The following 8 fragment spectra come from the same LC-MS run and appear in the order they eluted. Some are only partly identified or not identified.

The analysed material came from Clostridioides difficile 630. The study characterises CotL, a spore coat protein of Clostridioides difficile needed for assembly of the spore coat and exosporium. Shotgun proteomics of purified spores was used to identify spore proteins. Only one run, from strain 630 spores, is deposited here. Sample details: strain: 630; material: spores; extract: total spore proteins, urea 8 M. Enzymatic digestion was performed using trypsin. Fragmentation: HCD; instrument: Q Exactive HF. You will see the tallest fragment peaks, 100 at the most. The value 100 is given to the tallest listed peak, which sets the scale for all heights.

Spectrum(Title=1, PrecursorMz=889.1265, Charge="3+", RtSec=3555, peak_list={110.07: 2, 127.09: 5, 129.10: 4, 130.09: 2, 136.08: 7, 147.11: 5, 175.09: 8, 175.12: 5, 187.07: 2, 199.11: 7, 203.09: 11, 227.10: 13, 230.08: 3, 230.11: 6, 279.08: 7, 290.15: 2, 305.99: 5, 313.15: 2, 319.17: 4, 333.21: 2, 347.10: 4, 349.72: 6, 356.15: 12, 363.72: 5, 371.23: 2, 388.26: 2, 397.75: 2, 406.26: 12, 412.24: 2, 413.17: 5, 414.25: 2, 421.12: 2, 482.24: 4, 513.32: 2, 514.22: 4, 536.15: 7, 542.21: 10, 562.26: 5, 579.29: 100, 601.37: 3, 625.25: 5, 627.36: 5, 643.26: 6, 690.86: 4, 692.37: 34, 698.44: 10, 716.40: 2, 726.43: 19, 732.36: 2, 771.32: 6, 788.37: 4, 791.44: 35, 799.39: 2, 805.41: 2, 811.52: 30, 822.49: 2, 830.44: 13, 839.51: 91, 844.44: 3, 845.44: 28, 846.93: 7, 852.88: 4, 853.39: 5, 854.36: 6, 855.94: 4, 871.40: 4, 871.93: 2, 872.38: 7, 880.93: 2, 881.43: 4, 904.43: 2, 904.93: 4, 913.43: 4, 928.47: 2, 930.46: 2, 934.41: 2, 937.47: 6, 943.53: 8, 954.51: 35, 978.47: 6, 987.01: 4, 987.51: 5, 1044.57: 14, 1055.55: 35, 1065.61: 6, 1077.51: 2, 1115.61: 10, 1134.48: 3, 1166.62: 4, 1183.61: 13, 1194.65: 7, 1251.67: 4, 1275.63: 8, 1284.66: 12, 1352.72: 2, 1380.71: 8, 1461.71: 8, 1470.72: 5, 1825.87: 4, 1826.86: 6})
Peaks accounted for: {"y1": 175.12, "y3": 319.17, "y4": 482.24, "y5": 579.29, "y5²⁺": 290.15, "y6": 692.37, "y7": 791.44, "y8": 954.51, "y9": 1055.55, "y10": 1183.61, "y11": 1284.66, "y13": 1470.72, "y16": 1825.87, "y16²⁺": 913.43, "b3": 414.25, "b4": 513.32, "b5": 627.36, "b6": 726.43, "b6²⁺": 363.72, "b7": 839.51, "b9": 1065.61, "b10": 1194.65, "b11": 1251.67, "b12": 1380.71, "b12²⁺": 690.86, "b14²⁺": 805.41, "b15²⁺": 855.94, "b16²⁺": 937.47, "b17²⁺": 987.01, "y5-NH3": 562.26, "y16-H2O²⁺": 904.43, "y16-NH3²⁺": 904.93, "b7-NH3": 822.49, "b15-H2O²⁺": 846.93, "b16-H2O²⁺": 928.47, "a6": 698.44, "a7": 811.52, "a12": 1352.72, "int. EG": 187.07, "int. PE-CO": 199.11, "int. PE": 227.10, "int. TQ": 230.11, "int. PEE": 356.15, "int. PEEG": 413.17, "int. PEEGE": 542.21, "imm. Y": 136.08, "b17²⁺+i": 987.51}
Peptide: RKEVNVIPEEGETQTYVIPYGSR isolated at M+1
How sure: firm, 99%

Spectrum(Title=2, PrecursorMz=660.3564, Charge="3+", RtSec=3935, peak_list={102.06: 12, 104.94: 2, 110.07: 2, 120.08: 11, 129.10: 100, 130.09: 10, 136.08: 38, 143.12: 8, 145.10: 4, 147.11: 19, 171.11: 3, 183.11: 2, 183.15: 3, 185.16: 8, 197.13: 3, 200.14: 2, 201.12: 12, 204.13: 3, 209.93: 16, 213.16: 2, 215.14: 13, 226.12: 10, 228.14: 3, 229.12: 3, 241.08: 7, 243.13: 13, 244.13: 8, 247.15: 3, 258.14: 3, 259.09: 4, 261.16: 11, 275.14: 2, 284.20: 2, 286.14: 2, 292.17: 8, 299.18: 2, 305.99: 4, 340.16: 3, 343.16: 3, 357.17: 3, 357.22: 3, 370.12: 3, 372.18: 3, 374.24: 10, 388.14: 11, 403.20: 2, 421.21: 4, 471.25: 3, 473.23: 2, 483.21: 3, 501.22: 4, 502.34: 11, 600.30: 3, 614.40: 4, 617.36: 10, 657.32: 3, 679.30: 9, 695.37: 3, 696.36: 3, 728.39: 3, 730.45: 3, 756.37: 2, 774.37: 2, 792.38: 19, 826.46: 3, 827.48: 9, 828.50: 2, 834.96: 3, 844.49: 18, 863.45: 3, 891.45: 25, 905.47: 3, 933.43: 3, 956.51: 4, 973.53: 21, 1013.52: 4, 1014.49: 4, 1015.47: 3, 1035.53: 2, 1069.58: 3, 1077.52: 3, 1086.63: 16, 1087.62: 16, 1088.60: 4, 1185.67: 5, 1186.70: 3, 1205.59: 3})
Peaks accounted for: {"y1": 147.11, "y2": 261.16, "y3": 374.24, "y4": 502.34, "y5": 617.36, "y6": 730.45, "y7": 844.49, "y8": 973.53, "y9": 1086.63, "y10": 1185.67, "b2": 292.17, "b3": 421.21, "b5": 679.30, "b5²⁺": 340.16, "b6": 792.38, "b7": 891.45, "y1-H2O": 129.10, "y1-NH3": 130.09, "y2-NH3": 244.13, "y3-NH3": 357.22, "y8-NH3": 956.51, "y9-NH3": 1069.58, "b2-NH3": 275.14, "b3-H2O": 403.20, "b6-H2O": 774.37, "a7": 863.45, "int. LV-CO": 185.16, "int. NL-CO": 200.14, "int. LD-CO": 201.12, "int. LV": 213.16, "int. EL-CO": 215.14, "int. NL": 228.14, "int. LD": 229.12, "int. EE-H2O": 241.08, "int. EL": 243.13, "int. KE": 258.14, "int. EE": 259.09, "int. NLD": 343.16, "int. EEE-H2O": 370.12, "int. EEL": 372.18, "int. EEE": 388.14, "int. EELV": 471.25, "int. EEEL": 501.22, "imm. E": 102.06, "imm. Y": 136.08}
Peptide: YKEEELVIENLDKLNK isolated at M+2
How sure: firm, 99%

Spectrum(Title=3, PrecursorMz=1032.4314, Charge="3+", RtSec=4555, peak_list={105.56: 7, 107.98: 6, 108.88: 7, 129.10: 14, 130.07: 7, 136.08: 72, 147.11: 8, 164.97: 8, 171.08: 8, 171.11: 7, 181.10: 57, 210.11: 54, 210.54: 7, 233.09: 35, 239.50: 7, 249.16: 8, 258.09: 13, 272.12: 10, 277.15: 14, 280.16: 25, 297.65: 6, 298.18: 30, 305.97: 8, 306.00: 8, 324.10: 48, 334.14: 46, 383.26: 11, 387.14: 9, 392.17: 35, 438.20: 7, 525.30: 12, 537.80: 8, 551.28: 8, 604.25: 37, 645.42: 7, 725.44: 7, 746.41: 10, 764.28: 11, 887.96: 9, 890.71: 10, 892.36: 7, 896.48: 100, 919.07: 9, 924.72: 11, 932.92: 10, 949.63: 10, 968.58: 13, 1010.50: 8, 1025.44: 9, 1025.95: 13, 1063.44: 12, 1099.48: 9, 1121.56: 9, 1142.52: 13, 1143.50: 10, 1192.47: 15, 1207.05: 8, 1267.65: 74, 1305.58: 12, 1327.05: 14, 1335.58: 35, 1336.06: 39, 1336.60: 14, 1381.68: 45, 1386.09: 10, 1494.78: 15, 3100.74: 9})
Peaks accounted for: {"y3": 392.17, "y5": 604.25, "y6": 764.28, "y7": 892.36, "y9": 1063.44, "y10": 1192.47, "y11": 1305.58, "y17²⁺": 1025.44, "y19²⁺": 1142.52, "y20²⁺": 1207.05, "y22²⁺": 1335.58, "y22³⁺": 890.71, "y23²⁺": 1386.09, "b2": 324.10, "y22-NH3²⁺": 1327.05, "int. PC(cam)E": 387.14, "imm. Y": 136.08, "y17²⁺+i": 1025.95}
Peptide: YC(cam)TPC(cam)ESFWTESQLLEGNKC(cam)PDC(cam)GR isolated at M+1
How sure: good, 95%

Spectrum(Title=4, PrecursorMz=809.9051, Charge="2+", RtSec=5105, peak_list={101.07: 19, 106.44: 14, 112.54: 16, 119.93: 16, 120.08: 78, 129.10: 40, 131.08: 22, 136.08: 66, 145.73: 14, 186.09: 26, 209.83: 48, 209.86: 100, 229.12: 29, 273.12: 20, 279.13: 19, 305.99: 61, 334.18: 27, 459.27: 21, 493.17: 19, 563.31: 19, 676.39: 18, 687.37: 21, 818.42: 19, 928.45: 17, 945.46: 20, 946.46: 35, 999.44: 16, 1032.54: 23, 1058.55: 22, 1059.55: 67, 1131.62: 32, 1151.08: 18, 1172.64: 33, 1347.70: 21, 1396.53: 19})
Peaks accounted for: {"y4": 459.27, "y6": 687.37, "y8": 945.46, "y9": 1058.55, "y8-NH3": 928.45, "a2": 101.07, "y8+i": 946.46, "y9+i": 1059.55}
Peptide: GATSEIIEELDNGLR isolated at M+2
How sure: fair, 65%

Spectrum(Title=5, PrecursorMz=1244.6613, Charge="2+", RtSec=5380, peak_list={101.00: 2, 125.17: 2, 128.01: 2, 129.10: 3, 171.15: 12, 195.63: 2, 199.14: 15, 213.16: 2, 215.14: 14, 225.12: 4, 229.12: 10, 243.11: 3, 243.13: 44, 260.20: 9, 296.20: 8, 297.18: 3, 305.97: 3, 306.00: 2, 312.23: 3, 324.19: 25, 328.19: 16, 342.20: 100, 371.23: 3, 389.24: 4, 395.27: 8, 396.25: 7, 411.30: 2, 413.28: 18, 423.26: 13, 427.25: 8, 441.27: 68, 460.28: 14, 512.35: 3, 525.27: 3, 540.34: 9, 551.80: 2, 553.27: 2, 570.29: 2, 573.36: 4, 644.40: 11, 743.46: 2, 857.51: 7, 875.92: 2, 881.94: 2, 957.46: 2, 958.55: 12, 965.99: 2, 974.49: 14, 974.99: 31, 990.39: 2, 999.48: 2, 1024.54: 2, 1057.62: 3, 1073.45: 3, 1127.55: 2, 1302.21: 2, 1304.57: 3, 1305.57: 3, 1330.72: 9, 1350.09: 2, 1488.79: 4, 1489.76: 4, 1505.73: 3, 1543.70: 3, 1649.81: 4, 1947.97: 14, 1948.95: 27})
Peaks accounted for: {"y2": 260.20, "y3": 389.24, "y4": 460.28, "y5": 573.36, "y6": 644.40, "y7": 743.46, "y8": 857.51, "y9": 958.55, "y10": 1057.62, "y13": 1330.72, "y15": 1488.79, "y19": 1947.97, "y19²⁺": 974.49, "b2": 243.13, "b3": 342.20, "b4": 441.27, "b5": 540.34, "y1-H2O": 129.10, "y3-H2O": 371.23, "b2-H2O": 225.12, "b3-H2O": 324.19, "b4-H2O": 423.26, "a2": 215.14, "a4": 413.28, "a5": 512.35, "int. VV-CO": 171.15, "int. VV": 199.14, "int. LV": 213.16, "int. EV": 229.12, "int. VVP": 296.20, "int. LVV": 312.23, "int. VVVP": 395.27, "int. IAEL": 427.25, "y19²⁺+i": 974.99}
Peptide: ELVVVPTTC(cam)GTGSEVTNVAIAELK isolated at M+1
How sure: firm, 99%

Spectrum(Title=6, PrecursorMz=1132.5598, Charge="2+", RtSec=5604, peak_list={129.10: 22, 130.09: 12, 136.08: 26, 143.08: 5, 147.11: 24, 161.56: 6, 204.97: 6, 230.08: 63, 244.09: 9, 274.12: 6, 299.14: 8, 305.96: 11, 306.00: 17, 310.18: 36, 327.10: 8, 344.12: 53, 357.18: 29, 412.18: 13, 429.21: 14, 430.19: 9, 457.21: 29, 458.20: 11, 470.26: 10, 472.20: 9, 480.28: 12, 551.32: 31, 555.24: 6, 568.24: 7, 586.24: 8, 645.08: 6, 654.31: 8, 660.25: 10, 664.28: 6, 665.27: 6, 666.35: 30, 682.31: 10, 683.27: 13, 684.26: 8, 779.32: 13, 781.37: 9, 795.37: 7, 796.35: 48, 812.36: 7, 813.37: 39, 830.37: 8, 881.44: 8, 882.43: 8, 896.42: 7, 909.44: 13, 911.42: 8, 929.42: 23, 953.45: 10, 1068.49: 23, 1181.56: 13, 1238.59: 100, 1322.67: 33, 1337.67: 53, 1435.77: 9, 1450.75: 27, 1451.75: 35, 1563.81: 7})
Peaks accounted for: {"y1": 147.11, "y2": 310.18, "y4": 480.28, "y5": 551.32, "y6": 666.35, "y7": 781.37, "y9": 953.45, "y10": 1068.49, "y11": 1181.56, "y12": 1238.59, "y13": 1337.67, "y14": 1450.75, "y15": 1563.81, "b2": 230.08, "b3": 344.12, "b4": 457.21, "b5": 586.24, "b7": 813.37, "y1-H2O": 129.10, "y1-NH3": 130.09, "b3-NH3": 327.10, "b5-H2O": 568.24, "b6-NH3": 683.27, "b7-H2O": 795.37, "b7-NH3": 796.35, "b8-NH3": 909.44, "a4": 429.21, "int. AA": 143.08, "int. EN": 244.09, "int. NIE": 357.18, "int. IENL": 470.26, "int. DNIE": 472.20, "imm. Y": 136.08, "y14+i": 1451.75}
Peptide: NDNIENLLVGLDTADDAAVYK isolated at M+1
How sure: firm, 99%

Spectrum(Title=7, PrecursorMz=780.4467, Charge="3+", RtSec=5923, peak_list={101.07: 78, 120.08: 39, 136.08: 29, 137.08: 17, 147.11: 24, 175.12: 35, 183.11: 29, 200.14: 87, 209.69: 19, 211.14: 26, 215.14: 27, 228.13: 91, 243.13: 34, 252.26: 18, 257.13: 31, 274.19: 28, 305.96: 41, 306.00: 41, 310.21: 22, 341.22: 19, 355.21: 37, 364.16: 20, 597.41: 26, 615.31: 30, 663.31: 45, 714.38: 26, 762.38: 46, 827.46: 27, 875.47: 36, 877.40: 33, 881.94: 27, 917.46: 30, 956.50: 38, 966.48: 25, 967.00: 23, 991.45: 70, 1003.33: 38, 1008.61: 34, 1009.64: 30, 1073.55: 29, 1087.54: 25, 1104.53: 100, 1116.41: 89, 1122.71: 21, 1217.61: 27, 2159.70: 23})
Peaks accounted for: {"y1": 175.12, "y2": 274.19, "y5": 597.41, "y9": 1008.61, "b2": 228.13, "b7": 877.40, "b8": 991.45, "b9": 1104.53, "b10": 1217.61, "a2": 200.14, "int. NII": 341.22, "imm. Y": 136.08}
Peptide: NINKDYENIILNIPSPILVR isolated at M+1
How sure: good, 90%

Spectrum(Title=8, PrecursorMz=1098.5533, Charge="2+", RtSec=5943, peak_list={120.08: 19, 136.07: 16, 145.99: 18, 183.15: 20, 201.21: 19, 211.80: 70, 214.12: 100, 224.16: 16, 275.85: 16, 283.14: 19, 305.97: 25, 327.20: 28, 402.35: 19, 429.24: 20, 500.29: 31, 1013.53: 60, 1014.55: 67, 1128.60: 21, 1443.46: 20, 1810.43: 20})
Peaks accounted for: {"y5": 429.24, "y6": 500.29, "y11": 1013.53, "b2": 214.12, "b3": 327.20, "int. AGPG": 283.14, "imm. F": 120.08, "imm. Y": 136.07}
Peptide: VNLYGMEFLNPIMTAAGPGAK isolated at M+2
How sure: tentative, 60%
Other contenders: VNLYGMEFLN(deam)PIMTAAGPGAK isolated at M+1, speculative, 30%